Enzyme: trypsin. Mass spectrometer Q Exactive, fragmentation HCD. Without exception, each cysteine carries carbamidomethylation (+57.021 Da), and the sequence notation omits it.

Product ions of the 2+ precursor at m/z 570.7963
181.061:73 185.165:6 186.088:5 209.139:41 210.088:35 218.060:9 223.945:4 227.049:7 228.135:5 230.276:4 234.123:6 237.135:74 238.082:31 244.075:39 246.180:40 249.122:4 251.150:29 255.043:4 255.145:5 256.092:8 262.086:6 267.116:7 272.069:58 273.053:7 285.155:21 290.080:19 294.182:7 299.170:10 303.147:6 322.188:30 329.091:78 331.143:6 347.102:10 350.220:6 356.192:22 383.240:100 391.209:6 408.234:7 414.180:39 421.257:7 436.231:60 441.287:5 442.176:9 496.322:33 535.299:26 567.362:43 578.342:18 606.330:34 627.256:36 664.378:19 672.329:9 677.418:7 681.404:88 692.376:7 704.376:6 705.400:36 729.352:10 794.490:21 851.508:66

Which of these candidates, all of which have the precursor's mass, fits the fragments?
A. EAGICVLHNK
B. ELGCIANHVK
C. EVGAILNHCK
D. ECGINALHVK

Answer: D
Matches among the b and y ions: 0 for A, 3 for B, 0 for C and 9 for D.

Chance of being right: 99%
Interpreted peaks: 186.088 [int NA]; 209.139 [int HV-CO]; 218.060 [int CG]; 228.135 [int IN]; 237.135 [int HV]; 246.180 [y2]; 251.150 [int LH]; 262.086 [a2]; 272.069 [b2-H2O]; 285.155 [int GIN]; 290.080 [b2]; 299.170 [int INA]; 322.188 [int ALH]; 329.091 [b3-H2O]; 331.143 [int CGI]; 347.102 [b3]; 350.220 [int LHV]; 356.192 [int GINA]; 383.240 [y3]; 421.257 [int ALHV]; 436.231 [int NALH]; 442.176 [b4-H2O]; 496.322 [y4]; 567.362 [y5]; 627.256 [b6-H2O]; 664.378 [y6-NH3]; 681.404 [y6]; 794.490 [y7]; 851.508 [y8]